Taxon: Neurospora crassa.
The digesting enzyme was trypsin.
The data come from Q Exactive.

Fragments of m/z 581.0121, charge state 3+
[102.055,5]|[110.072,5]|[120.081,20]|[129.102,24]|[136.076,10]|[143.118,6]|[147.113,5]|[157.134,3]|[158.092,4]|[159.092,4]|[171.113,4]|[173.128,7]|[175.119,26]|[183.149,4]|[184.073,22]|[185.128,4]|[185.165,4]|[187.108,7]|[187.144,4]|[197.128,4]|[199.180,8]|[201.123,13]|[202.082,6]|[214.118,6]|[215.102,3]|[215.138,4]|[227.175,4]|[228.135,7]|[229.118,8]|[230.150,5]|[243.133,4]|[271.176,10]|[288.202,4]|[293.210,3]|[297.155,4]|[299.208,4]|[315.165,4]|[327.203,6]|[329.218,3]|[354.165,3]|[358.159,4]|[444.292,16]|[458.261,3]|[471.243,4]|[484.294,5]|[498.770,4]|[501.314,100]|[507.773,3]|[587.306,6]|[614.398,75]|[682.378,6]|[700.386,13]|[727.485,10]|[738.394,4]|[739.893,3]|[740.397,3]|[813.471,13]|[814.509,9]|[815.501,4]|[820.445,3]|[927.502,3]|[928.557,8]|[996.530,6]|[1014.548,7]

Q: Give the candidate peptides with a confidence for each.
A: TKVEELLNSLIGGVLR
Confidence: confident

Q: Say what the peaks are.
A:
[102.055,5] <E immonium>|[110.072,5] <?>|[120.081,20] <?>|[129.102,24] <?>|[136.076,10] <?>|[143.118,6] <int(IG-CO)>|[147.113,5] <?>|[157.134,3] <?>|[158.092,4] <y1-NH3+>|[159.092,4] <?>|[171.113,4] <int(IG)>|[173.128,7] <int(SL-CO)>|[175.119,26] <y1+>|[183.149,4] <?>|[184.073,22] <int(NS-H2O)>|[185.128,4] <?>|[185.165,4] <?>|[187.108,7] <?>|[187.144,4] <?>|[197.128,4] <?>|[199.180,8] <int(LL-CO)>|[201.123,13] <int(SL)>|[202.082,6] <int(NS)>|[214.118,6] <int(GGV)>|[215.102,3] <?>|[215.138,4] <int(EL-CO)>|[227.175,4] <int(LL)>|[228.135,7] <int(LN)>|[229.118,8] <int(VE)>|[230.150,5] <b2+>|[243.133,4] <int(EL)>|[271.176,10] <y2-NH3+>|[288.202,4] <y2+>|[293.210,3] <?>|[297.155,4] <int(LNS-H2O)>|[299.208,4] <?>|[315.165,4] <int(LNS)>|[327.203,6] <int(IGGV)>|[329.218,3] <b3+>|[354.165,3] <?>|[358.159,4] <int(VEE)>|[444.292,16] <y4+>|[458.261,3] <b4+>|[471.243,4] <int(VEEL)>|[484.294,5] <?>|[498.770,4] <b9-H2O++>|[501.314,100] <y5+>|[507.773,3] <b9++>|[587.306,6] <b5+>|[614.398,75] <y6+>|[682.378,6] <b6-H2O+>|[700.386,13] <b6+>|[727.485,10] <y7+>|[738.394,4] <?>|[739.893,3] <?>|[740.397,3] <?>|[813.471,13] <b7+>|[814.509,9] <y8+>|[815.501,4] <?>|[820.445,3] <?>|[927.502,3] <?>|[928.557,8] <y9+>|[996.530,6] <b9-H2O+>|[1014.548,7] <b9+>

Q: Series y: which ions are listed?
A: y1, y2, y4, y5, y6, y7, y8 and y9.

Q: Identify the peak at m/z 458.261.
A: Identity of m/z 458.261: b4+ - the first 4 residues (TKVE), charge 1+.

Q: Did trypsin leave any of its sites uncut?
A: Yes: after K2 (1 in all).

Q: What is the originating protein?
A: Protein hir-1 (hir-1, Q7RZI0), residues 952 to 967.